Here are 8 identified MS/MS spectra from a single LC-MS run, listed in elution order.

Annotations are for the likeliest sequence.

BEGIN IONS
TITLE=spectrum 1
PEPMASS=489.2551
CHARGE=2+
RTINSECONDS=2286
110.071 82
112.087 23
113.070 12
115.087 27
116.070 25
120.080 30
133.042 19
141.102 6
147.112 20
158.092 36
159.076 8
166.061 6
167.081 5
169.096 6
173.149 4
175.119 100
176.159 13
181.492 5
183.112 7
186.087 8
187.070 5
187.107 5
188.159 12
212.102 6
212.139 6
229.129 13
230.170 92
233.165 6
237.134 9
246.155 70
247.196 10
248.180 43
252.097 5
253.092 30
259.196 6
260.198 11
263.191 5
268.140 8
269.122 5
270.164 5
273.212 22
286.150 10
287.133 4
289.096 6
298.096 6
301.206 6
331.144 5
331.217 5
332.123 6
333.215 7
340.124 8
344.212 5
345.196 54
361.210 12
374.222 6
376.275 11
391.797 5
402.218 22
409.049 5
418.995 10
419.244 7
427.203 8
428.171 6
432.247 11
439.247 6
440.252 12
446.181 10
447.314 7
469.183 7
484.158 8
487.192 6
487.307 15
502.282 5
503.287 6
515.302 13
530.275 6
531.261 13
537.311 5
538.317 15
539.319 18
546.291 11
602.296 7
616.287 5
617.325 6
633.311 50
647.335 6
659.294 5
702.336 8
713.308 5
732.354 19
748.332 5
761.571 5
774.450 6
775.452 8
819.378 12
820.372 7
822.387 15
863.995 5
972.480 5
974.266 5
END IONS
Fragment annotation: 175.119 [y1], 246.155 [y2], 361.210 [b1], 432.247 [b2], 546.291 [b3], 617.325 [b4], 732.354 [b5], 158.092 [y1-NH3], 229.129 [y2-NH3], 333.215 [a1], 112.087 [imm. R-NH3], 230.170 [cleaved tag]
Candidate sequences:
* [TMT6plex]-MANADAR: very high, 98%

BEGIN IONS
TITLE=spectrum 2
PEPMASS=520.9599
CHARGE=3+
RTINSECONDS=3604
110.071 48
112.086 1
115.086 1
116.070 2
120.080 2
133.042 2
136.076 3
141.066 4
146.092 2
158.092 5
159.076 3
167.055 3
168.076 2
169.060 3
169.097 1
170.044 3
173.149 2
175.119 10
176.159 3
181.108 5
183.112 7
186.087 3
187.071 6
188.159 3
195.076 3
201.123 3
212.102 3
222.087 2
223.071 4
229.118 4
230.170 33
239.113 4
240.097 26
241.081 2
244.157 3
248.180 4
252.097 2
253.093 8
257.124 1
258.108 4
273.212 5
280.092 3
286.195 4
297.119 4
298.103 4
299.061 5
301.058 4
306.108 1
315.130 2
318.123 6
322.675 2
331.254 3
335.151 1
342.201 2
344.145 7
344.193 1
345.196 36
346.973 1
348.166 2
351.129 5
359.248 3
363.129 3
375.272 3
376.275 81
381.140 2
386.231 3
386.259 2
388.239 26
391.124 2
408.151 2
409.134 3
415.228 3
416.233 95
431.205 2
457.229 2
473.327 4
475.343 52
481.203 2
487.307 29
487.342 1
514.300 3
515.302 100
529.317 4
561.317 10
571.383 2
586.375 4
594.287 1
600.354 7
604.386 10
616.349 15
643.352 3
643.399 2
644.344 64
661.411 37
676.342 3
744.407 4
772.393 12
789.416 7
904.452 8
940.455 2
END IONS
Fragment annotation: 376.275 [y1], 475.343 [y2], 604.386 [y3], 661.411 [y4], 345.196 [b1], 416.233 [b2], 515.302 [b3], 644.344 [b4], 359.248 [y1-NH3], 586.375 [y3-H2O], 643.399 [y4-H2O], 386.231 [y5-H2O++], 940.455 [b7-NH3], 388.239 [a2], 487.307 [a3], 616.349 [a4], 158.092 [internal QG-CO], 159.076 [internal GE-CO], 169.060 [internal GE-H2O], 186.087 [internal QG], 187.071 [internal GE], 201.123 [internal VE-CO], 229.118 [internal VE], 240.097 [internal EQ-H2O], 257.124 [internal QQ], 258.108 [internal EQ], 297.119 [internal QGE-H2O], 315.130 [internal QGE], 230.170 [cleaved tag]
Candidate sequences:
* [TMT6plex]-DAVEQQGEVK[TMT6plex]: very high, 99%

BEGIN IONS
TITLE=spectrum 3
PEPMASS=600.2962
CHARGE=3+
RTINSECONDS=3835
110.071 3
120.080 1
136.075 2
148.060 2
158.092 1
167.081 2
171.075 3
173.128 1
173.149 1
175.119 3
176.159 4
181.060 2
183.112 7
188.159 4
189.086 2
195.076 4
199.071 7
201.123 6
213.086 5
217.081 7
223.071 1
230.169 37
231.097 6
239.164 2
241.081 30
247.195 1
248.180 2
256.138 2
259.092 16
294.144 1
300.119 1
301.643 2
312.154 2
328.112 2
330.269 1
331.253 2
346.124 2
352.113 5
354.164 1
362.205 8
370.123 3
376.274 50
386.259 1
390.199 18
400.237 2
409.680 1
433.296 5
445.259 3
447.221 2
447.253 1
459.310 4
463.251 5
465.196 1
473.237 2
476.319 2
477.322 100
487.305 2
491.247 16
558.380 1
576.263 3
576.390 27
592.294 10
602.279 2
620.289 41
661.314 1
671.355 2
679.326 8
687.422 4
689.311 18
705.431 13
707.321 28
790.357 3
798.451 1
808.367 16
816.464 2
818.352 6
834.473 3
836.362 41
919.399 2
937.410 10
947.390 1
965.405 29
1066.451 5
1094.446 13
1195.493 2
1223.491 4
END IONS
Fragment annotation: 376.274 [y1], 477.322 [y2], 239.164 [y2++], 576.390 [y3], 705.431 [y4], 834.473 [y5], 390.199 [b1], 491.247 [b2], 620.289 [b3], 707.321 [b4], 836.362 [b5], 965.405 [b6], 1094.446 [b7], 1223.491 [b8], 459.310 [y2-H2O], 558.380 [y3-H2O], 687.422 [y4-H2O], 816.464 [y5-H2O], 473.237 [b2-H2O], 602.279 [b3-H2O], 689.311 [b4-H2O], 818.352 [b5-H2O], 947.390 [b6-H2O], 362.205 [a1], 463.251 [a2], 592.294 [a3], 679.326 [a4], 808.367 [a5], 937.410 [a6], 1066.451 [a7], 1195.493 [a8], 173.128 [internal VT-CO], 183.112 [internal VT-H2O], 189.086 [internal ES-CO], 199.071 [internal ES-H2O], 201.123 [internal VT], 213.086 [internal TE-H2O], 217.081 [internal ES], 231.097 [internal TE], 241.081 [internal EE-H2O], 259.092 [internal EE], 328.112 [internal ESE-H2O], 346.124 [internal ESE], 230.169 [cleaved tag]
Candidate sequences:
* [TMT6plex]-C[Carbamidomethyl]TESEEEEVTK[TMT6plex]: very high, 99%

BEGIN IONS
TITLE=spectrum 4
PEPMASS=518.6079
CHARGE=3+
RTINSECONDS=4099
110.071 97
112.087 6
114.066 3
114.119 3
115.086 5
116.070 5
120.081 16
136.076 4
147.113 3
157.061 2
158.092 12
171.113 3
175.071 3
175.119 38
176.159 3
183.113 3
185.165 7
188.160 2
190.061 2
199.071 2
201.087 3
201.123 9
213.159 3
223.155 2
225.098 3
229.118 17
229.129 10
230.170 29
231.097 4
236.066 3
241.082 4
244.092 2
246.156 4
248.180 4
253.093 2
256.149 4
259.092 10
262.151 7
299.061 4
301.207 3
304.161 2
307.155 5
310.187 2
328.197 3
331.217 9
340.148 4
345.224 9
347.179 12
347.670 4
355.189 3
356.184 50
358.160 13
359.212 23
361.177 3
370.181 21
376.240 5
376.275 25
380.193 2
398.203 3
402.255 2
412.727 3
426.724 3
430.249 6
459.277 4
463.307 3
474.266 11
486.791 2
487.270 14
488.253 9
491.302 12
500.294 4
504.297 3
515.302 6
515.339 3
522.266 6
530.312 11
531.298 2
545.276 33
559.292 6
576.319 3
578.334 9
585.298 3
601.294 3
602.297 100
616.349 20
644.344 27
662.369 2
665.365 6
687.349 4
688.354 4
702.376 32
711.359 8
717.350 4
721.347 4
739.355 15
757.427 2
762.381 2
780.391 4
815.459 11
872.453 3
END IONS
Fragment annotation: 175.119 [y1], 246.156 [y2], 345.224 [y3], 474.266 [y4], 702.376 [y6], 815.459 [y7], 359.212 [b1], 487.270 [b2], 602.297 [b3], 739.355 [b4], 370.181 [b4++], 426.724 [b5++], 158.092 [y1-NH3], 229.129 [y2-NH3], 328.197 [y3-NH3], 585.298 [y5-H2O], 721.347 [b4-H2O], 361.177 [b4-H2O++], 331.217 [a1], 459.277 [a2], 711.359 [a4], 171.113 [internal VA], 185.165 [internal LV-CO], 201.123 [internal VE-CO], 213.159 [internal LV], 225.098 [internal DH-CO], 229.118 [internal VE], 231.097 [internal EE-CO], 241.082 [internal EE-H2O], 244.092 [internal QD], 253.093 [internal DH], 259.092 [internal EE], 340.148 [internal VEE-H2O], 358.160 [internal VEE], 110.071 [imm. H], 112.087 [imm. R-NH3], 230.170 [cleaved tag]
Candidate sequences:
* [TMT6plex]-EQDHLVEEVAR: very high, 99%

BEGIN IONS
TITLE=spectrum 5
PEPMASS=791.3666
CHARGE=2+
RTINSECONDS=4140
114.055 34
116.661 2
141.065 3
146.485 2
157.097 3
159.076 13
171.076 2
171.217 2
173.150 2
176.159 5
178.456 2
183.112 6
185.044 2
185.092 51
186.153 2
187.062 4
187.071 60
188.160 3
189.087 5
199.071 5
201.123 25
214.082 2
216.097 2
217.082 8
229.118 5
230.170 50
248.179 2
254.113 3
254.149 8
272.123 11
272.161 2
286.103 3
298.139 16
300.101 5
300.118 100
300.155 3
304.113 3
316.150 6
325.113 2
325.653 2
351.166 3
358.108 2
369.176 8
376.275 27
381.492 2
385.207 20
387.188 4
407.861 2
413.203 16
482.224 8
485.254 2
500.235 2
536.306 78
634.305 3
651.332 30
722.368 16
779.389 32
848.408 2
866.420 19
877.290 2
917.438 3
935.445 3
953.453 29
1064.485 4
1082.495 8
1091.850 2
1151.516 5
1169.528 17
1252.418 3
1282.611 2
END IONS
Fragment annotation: 376.275 [y1], 536.306 [y2], 651.332 [y3], 722.368 [y4], 779.389 [y5], 866.420 [y6], 953.453 [y7], 1082.495 [y8], 1169.528 [y9], 1282.611 [y10], 114.055 [b1], 185.092 [b2], 300.118 [b3], 413.203 [b4], 500.235 [b5], 634.305 [y3-NH3], 848.408 [y6-H2O], 935.445 [y7-H2O], 1064.485 [y8-H2O], 1151.516 [y9-H2O], 482.224 [b5-H2O], 157.097 [a2], 272.123 [a3], 385.207 [a4], 159.076 [internal AD-CO], 183.112 [internal IS-H2O], 187.071 [internal AD], 189.087 [internal SE-CO], 199.071 [internal SE-H2O], 201.123 [internal IS], 216.097 [internal SGA], 217.082 [internal SE], 229.118 [internal DI], 286.103 [internal SES-H2O], 298.139 [internal DIS-H2O], 300.155 [internal ADI], 304.113 [internal SES], 316.150 [internal DIS], 387.188 [internal ADIS], 230.170 [cleaved tag]
Candidate sequences:
* [Acetyl]-AADISESSGADC[Carbamidomethyl]K[TMT6plex]: very high, 99%

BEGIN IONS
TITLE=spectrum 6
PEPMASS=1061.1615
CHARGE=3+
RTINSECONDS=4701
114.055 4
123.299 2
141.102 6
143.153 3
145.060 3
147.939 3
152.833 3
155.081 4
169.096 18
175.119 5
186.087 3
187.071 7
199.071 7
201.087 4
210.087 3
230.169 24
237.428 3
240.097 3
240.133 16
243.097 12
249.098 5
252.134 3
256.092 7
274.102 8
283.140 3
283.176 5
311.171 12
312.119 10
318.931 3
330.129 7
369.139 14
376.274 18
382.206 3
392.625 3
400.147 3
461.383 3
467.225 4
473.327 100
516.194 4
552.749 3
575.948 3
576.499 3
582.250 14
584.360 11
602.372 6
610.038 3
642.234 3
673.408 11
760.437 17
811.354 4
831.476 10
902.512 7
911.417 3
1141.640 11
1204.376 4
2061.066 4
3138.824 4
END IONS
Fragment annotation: 376.274 [y1], 473.327 [y2], 602.372 [y3], 673.408 [y4], 760.437 [y5], 831.476 [y6], 902.512 [y7], 1141.640 [y10], 114.055 [b1], 243.097 [b2], 330.129 [b3], 516.194 [b5], 584.360 [y3-H2O], 312.119 [b3-H2O], 369.139 [b4-H2O], 642.234 [b7-H2O], 141.102 [internal AP-CO], 145.060 [internal SG], 155.081 [internal GP], 169.096 [internal AP], 186.087 [internal GAG], 187.071 [internal GE], 201.087 [internal AE], 240.133 [internal APA], 252.134 [internal GPP], 256.092 [internal ESG-H2O], 274.102 [internal ESG], 311.171 [internal APAA], 382.206 [internal PAAAA], 467.225 [internal PPGSQ], 582.250 [internal PPGSQD], 230.169 [cleaved tag]
Candidate sequences:
* [Acetyl]-AESGESGGPPGSQDSAAGAEGAGAPAAAASAEPK[TMT6plex]: high, 90%

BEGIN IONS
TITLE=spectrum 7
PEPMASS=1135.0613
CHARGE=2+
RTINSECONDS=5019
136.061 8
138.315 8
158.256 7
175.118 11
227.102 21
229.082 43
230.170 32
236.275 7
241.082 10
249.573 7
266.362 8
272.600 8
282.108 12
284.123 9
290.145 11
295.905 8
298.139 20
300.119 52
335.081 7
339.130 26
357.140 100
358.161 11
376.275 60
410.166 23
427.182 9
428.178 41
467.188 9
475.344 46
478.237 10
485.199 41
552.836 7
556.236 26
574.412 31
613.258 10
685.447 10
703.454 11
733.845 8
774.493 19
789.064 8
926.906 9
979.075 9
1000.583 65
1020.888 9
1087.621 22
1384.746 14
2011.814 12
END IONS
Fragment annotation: 376.275 [y1], 475.344 [y2], 574.412 [y3], 703.454 [y4], 774.493 [y5], 1000.583 [y7], 1087.621 [y8], 1384.746 [y11], 229.082 [b2], 300.119 [b3], 357.140 [b4], 428.178 [b5], 485.199 [b6], 556.236 [b7], 613.258 [b8], 685.447 [y4-H2O], 282.108 [b3-H2O], 339.130 [b4-H2O], 410.166 [b5-H2O], 467.188 [b6-H2O], 227.102 [internal PE], 284.123 [internal GPE], 298.139 [internal PEA], 427.182 [internal PEAE], 230.170 [cleaved tag]
Candidate sequences:
* [Acetyl]-GEAGAGAGASGGPEASPEAEVVK[TMT6plex]: very high, 99%

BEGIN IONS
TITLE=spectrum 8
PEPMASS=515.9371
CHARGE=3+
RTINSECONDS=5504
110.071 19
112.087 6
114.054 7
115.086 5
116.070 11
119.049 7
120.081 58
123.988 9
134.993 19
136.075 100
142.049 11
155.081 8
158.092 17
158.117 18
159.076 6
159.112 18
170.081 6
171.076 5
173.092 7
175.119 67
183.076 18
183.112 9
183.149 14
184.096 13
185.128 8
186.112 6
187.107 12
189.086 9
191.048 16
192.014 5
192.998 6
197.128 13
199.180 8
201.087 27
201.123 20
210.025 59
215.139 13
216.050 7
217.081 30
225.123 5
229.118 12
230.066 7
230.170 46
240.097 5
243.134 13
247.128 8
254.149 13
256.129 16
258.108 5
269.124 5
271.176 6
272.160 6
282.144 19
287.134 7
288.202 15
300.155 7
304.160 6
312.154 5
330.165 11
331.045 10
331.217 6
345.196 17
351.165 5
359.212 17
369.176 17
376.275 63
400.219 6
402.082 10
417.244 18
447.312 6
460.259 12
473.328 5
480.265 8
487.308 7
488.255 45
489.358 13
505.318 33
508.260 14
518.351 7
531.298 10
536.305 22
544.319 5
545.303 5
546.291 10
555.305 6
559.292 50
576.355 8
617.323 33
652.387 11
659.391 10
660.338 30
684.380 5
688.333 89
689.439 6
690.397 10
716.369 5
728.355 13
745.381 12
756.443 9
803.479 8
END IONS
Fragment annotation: 175.119 [y1], 304.160 [y2], 417.244 [y3], 546.291 [y4], 617.323 [y5], 745.381 [y6], 359.212 [b1], 488.255 [b2], 559.292 [b3], 688.333 [b4], 158.092 [y1-NH3], 287.134 [y2-NH3], 400.219 [y3-NH3], 728.355 [y6-NH3], 331.217 [a1], 460.259 [a2], 531.298 [a3], 660.338 [a4], 112.087 [imm. R-NH3], 230.170 [cleaved tag]
Candidate sequences:
* [TMT6plex]-EEAEIQAELER: very high, 99%

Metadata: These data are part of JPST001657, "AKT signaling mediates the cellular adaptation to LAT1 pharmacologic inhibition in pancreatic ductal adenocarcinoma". Organism: Homo sapiens. The study asks how pancreatic cancer cells adapt to pharmacologic inhibition of the amino acid transporter LAT1. MIA PaCa-2 cells were treated with the LAT1 inhibitor JPH203, and a second experiment combined it with the AKT inhibitor MK-2206. Each experiment is one TMT-multiplexed set: the phosphoproteomics set was enriched by IMAC and run as several fractions, and the combination set was run as two runs. The sample: strain: MIA PaCa-2; material: cells. Enzymatic digestion was performed using trypsin. Acquired on Q Exactive.